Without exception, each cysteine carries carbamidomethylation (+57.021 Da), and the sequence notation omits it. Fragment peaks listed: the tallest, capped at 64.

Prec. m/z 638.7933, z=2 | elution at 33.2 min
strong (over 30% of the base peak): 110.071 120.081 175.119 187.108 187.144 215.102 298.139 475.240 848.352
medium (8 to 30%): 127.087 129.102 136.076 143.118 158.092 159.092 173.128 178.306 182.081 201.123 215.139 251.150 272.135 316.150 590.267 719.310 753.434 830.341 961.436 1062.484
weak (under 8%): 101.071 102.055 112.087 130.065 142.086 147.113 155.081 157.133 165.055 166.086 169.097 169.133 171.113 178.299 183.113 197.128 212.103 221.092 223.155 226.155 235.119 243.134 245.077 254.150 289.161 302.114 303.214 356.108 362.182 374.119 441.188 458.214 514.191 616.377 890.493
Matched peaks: 175.12 [y1 +R]; 289.16 [y2 +N]; 475.24 [y3 +W]; 590.27 [y4 +D]; 719.31 [y5 +E]; 848.35 [y6 +E]; 961.44 [y7 +I]; 1062.48 [y8 +T]; 215.10 [b2 +DV]; 316.15 [b3 +T]; 158.09 [y1-NH3]; 272.14 [y2-NH3]; 458.21 [y3-NH3]; 830.34 [y6-H2O]; 298.14 [b3-H2O]; 187.11 [a2]; 173.13 [int. VT-CO]; 183.11 [int. VT-H2O]; 187.14 [int. TI-CO]; 197.13 [int. TI-H2O]; 201.12 [int. VT]; 215.14 [int. TI]; 243.13 [int. IE]; 245.08 [int. ED]; 302.11 [int. DW]; 356.11 [int. EED-H2O]; 374.12 [int. EED]; 102.06 [imm(E)]; 112.09 [imm(R-NH3)]; 159.09 [imm(W)]
Suggested sequence: DVTIEEDWNR (prob. 0.99)
Modified residues: none
Formula: C54H81N15O21
Calculated mass: 1275.5731 Da
Share of listed intensity explained: 65%
Bonds covered: 8 of 9
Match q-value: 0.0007
Residues the ladder does not order: D1-V2

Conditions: Taxonomy: Scylla paramamosain. Digestion: trypsin. Tandem mass spectra were obtained on Orbitrap Fusion Lumos by means of HCD fragmentation.